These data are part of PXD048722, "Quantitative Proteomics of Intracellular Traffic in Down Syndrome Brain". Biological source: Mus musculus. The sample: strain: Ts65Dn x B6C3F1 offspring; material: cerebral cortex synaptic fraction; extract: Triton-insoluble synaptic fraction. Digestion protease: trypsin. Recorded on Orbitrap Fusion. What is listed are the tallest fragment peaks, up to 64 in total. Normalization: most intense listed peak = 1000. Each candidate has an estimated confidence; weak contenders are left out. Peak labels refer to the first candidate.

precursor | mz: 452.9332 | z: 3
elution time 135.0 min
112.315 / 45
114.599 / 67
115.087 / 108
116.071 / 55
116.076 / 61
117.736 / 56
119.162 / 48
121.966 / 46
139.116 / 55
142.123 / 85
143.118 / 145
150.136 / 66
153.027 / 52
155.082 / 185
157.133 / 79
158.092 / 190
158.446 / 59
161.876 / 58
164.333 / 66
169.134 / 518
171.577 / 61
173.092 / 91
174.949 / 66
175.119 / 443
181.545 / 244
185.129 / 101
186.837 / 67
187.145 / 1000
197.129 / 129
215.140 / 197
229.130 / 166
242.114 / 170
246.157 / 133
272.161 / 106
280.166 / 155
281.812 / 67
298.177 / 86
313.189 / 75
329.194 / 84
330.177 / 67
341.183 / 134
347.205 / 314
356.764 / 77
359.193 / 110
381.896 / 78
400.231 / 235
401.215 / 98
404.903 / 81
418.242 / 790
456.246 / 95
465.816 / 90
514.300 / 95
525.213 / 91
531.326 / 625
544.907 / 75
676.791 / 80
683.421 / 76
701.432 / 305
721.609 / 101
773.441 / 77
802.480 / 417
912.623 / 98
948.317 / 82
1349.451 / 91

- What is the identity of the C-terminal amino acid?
  R, arginine.

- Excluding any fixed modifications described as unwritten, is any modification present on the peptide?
  Modifications to report: none.

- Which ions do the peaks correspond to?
  175.119 -> y1, 246.157 -> y2, 347.205 -> y3, 418.242 -> y4, 531.326 -> y5, 701.432 -> y7, 802.480 -> y8, 215.140 -> b2, 359.193 -> b4, 456.246 -> b5, 158.092 -> y1-NH3, 229.130 -> y2-NH3, 329.194 -> y3-H2O, 330.177 -> y3-NH3, 400.231 -> y4-H2O, 401.215 -> y4-NH3, 514.300 -> y5-NH3, 683.421 -> y7-H2O, 197.129 -> b2-H2O, 341.183 -> b4-H2O, 187.145 -> a2, 155.082 -> internal-GP, 157.133 -> internal-LA-CO, 173.092 -> internal-AT, 185.129 -> internal-LA, 242.114 -> internal-SGP, 272.161 -> internal-TGL, 280.166 -> internal-PVT-H2O, 298.177 -> internal-PVT

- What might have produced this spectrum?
  - TLSGPVTGLLATAR (0.99)

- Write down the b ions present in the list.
  b2, b4 and b5.